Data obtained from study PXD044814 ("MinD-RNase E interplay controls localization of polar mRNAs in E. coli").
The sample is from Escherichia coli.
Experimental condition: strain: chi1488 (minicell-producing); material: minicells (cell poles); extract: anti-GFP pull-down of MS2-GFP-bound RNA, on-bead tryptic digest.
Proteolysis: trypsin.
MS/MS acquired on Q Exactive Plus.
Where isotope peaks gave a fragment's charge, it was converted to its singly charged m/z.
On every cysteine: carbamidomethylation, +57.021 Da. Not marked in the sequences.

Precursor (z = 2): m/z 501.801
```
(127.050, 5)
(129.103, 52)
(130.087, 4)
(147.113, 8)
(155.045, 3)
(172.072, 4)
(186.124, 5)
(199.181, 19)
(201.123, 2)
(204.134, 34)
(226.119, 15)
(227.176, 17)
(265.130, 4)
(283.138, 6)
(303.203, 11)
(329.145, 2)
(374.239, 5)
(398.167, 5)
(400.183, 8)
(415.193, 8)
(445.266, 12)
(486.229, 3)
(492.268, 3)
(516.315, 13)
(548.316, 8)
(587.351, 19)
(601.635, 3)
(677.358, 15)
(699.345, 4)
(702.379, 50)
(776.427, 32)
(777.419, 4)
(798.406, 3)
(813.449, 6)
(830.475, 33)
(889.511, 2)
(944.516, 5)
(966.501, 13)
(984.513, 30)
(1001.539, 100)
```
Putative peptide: ILVEGTSRK
Reliability: secure, 99%
Intensity explained: 27% | Bond coverage: 5 of 8 | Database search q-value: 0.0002 | Protein: tRNA-2-methylthio-N(6)-dimethylallyladenosine synthase (miaB, P0AEI3) | Protein positions: 387-395 | Organism: Escherichia coli | Observed mass: 1001.587 Da | Residues whose order the peaks leave open: G5-R8
Fragment assignments: {"129.103": "y(1)-H2O", "130.087": "y(1)-NH3", "147.113": "y(1)", "199.181": "a(2)", "227.176": "b(2)", "548.316": "y(5)", "677.358": "y(6)", "776.427": "y(7)", "889.511": "y(8)"}